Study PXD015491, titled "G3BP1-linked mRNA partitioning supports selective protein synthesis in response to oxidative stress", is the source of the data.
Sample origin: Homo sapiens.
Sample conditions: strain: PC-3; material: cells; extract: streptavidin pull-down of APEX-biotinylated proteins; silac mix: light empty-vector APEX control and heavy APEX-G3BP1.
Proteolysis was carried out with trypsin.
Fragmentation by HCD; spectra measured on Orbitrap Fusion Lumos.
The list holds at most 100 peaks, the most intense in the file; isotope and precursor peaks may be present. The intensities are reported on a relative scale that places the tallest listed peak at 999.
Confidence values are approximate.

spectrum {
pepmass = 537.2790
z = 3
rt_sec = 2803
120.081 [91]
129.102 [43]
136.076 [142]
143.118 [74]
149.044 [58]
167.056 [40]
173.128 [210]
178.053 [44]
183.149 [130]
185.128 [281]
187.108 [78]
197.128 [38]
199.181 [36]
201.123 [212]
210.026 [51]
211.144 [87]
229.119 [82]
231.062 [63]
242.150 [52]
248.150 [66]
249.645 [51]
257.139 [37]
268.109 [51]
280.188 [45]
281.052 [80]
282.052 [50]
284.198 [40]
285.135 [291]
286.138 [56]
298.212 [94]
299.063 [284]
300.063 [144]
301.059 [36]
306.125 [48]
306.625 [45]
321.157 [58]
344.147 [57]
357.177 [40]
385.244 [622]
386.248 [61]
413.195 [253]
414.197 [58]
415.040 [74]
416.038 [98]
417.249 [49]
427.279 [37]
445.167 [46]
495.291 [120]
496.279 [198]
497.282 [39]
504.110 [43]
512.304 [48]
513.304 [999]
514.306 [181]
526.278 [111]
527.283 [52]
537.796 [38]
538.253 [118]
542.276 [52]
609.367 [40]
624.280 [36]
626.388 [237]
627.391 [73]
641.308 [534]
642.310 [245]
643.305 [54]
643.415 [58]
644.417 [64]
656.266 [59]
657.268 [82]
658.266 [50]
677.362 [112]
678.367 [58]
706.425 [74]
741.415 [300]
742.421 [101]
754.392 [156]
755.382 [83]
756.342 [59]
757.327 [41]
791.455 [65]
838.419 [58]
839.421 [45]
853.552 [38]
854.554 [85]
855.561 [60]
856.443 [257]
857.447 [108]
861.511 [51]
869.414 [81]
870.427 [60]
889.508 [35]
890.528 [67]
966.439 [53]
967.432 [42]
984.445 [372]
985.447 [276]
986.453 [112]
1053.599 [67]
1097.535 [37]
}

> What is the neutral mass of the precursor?
The m/z less the proton mass (1.00728), all multiplied by 3, is 1608.815 Da.

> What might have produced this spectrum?
FHQLDIDDLQSIR[+10.0083]
Match probability: 99%

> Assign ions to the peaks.
185.128 (y1 +R[+10.0083]) | 298.212 (y2 +I) | 385.244 (y3 +S) | 513.304 (y4 +Q) | 626.388 (y5 +L) | 741.415 (y6 +D) | 856.443 (y7 +D) | 285.135 (b2 +FH) | 413.195 (b3 +Q) | 526.278 (b4 +L) | 641.308 (b5 +D) | 321.157 (b5++) | 754.392 (b6 +I) | 869.414 (b7 +D) | 984.445 (b8 +D) | 1097.535 (b9 +L) | 495.291 (y4-H2O) | 496.279 (y4-NH3) | 248.150 (y4-H2O++) | 609.367 (y5-NH3) | 624.280 (b5-NH3) | 966.439 (b8-H2O) | 257.139 (a2) | 173.128 (int SI-CO) | 201.123 (int SI) | 229.119 (int LD) | 231.062 (int DD) | 242.150 (int QL) | 344.147 (int DID) | 357.177 (int QLD) | 120.081 (imm(F)) | 286.138 (b2 iso1) | 386.248 (y3 iso1) | 414.197 (b3 iso1) | 497.282 (y4-NH3 iso1) | 514.306 (y4 iso1) | 527.283 (b4 iso1) | 627.391 (y5 iso1) | 642.310 (b5 iso1) | 742.421 (y6 iso1) | 857.447 (y7 iso1) | 985.447 (b8 iso1) | 986.453 (b8 iso2)

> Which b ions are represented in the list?
b2, b3, b4, b5, b6, b7, b8 and b9.

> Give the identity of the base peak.
The ion observed at m/z 513.304 is y4. It represents the last 4 residues (QSIR), charge 1+.